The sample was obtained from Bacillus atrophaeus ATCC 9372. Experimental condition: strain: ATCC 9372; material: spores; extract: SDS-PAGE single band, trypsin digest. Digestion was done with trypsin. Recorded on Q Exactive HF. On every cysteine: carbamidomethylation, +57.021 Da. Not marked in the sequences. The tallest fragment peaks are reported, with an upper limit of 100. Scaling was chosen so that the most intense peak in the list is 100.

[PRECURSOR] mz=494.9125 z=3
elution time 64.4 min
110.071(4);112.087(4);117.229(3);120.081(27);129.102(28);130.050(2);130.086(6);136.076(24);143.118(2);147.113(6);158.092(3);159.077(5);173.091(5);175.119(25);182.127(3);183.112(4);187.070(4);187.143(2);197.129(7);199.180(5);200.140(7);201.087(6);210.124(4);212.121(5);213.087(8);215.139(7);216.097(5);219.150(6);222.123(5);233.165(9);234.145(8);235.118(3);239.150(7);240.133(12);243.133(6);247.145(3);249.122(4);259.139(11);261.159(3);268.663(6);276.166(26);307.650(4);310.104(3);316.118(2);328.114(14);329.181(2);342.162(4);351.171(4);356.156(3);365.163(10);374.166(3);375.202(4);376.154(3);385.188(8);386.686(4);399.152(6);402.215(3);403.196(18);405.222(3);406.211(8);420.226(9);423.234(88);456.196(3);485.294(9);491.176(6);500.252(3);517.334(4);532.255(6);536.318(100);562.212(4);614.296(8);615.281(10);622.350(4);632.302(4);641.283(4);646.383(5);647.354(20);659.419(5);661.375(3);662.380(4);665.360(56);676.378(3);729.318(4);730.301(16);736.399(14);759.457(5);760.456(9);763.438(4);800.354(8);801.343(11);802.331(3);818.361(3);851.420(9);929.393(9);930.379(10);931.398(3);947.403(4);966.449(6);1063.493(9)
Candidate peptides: {"QKYPDDAELFTR": "very strong"}
Elemental formula: C66H99N17O22
Monoisotopic mass: 1481.7151 Da
Precursor mass error: +0.4 ppm
Intensity explained: 76%
Backbone bonds with an ion: 9 of 11
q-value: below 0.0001
From protein: Lipoprotein (BATR1942_00845, A0ABM5LTH2)
Location: 292-303
Fragment ions: Imm-R-NH3 (112.087), b2-H2O++ (120.081), Imm-Y (136.076), y1-NH3+ (158.092), internal DA-CO (159.077), internal AE-CO (173.091), y1+ (175.119), internal DA (187.070), internal AE (201.087), y3++ (212.121), internal PD (213.087), internal EL-CO (215.139), internal LF-CO (233.165), b2-H2O+ (239.150), b2-NH3+ (240.133), internal EL (243.133), internal FT (249.122), b4++ (259.139), internal LF (261.159), y4++ (268.663), y2+ (276.166), b5-H2O++ (307.650), internal PDD (328.114), b6-H2O++ (365.163), b6++ (374.166), internal PDDA (399.152), b3-H2O+ (402.215), b3-NH3+ (403.196), y3-H2O+ (405.222), y3-NH3+ (406.211), b3+ (420.226), y3+ (423.234), internal YPDD (491.176), b4-NH3+ (500.252), y9++ (532.255), y4+ (536.318), b5-H2O+ (614.296), b5-NH3+ (615.281), b5+ (632.302), y5-H2O+ (647.354), y5+ (665.360), b6-H2O+ (729.318), b6-NH3+ (730.301), y6+ (736.399), b7-H2O+ (800.354), b7-NH3+ (801.343), b7+ (818.361), y7+ (851.420), b8-H2O+ (929.393), b8-NH3+ (930.379), b8+ (947.403), y8+ (966.449), y9+ (1063.493)